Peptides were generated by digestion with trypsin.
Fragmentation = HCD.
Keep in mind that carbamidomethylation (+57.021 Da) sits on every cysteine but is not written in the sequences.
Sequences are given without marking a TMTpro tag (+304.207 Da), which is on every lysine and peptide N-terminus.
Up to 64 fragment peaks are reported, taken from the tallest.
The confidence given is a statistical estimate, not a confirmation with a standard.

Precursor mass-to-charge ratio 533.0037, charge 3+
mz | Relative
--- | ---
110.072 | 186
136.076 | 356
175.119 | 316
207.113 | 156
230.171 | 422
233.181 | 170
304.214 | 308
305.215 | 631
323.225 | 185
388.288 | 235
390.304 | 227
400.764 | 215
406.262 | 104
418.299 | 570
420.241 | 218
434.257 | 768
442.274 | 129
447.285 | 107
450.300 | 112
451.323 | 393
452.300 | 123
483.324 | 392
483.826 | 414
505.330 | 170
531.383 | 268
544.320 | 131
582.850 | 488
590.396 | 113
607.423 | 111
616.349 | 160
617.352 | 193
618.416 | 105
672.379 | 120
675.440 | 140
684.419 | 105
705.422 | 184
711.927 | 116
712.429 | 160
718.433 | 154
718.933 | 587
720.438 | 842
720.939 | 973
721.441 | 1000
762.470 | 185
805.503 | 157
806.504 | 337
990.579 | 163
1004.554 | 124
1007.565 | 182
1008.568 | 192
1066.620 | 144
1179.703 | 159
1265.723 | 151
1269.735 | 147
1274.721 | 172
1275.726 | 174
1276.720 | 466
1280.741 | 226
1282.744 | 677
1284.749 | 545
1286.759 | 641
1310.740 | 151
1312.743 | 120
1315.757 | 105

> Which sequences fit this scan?
LLSGSLDRK
Confidence in the match: 99%

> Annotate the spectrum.
y1 at 451.323; y2 at 607.423; y2²⁺ at 304.214; y7 at 1066.620; y8 at 1179.703; b1 at 418.299; b2 at 531.383; b3 at 618.416; b4 at 675.440; b5 at 762.470; b7 at 990.579; y2-NH3 at 590.396; y3-NH3 at 705.422; a1 at 390.304; cleaved tag at 305.215